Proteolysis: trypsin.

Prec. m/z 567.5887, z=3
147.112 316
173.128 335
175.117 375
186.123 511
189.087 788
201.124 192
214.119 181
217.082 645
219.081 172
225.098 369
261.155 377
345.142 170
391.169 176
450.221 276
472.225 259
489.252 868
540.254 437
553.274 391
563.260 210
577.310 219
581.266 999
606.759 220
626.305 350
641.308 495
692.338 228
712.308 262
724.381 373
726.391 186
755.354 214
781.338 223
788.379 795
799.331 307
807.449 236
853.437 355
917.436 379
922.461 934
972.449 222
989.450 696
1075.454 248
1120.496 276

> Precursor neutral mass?
Result 1699.744 Da; calc: (m/z − 1.00728) × 3.

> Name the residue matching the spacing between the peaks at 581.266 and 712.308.
The gap is 131.042, which matches methionine (M), residue mass 131.040.

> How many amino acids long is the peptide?
15 amino acid residues.

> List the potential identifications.
HSEGGLMSFEHPMNK, probability 99%

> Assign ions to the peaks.
147.112: y(1), 189.087: internal SE-CO, 217.082: internal SE, 219.081: internal MS, 225.098: b(2), 261.155: y(2), 391.169: b(8)-H2O 2+, 472.225: y(4)-NH3, 489.252: y(4), 553.274: a(6), 563.260: b(6)-H2O, 581.266: b(6), 606.759: b(11) 2+, 626.305: y(5), 712.308: b(7), 755.354: y(6), 781.338: b(8)-H2O, 799.331: b(8), 989.450: y(8), 1075.454: b(10), 1120.496: y(9)

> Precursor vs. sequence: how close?
Compared with the calculated m/z (567.5888), the error amounts to -0.2 ppm.

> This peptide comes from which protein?
Uncharacterized protein AT4g27450 (F27G19.50, Q9SZS0), residues 212 to 226 (other genes whose proteins hold it: 1).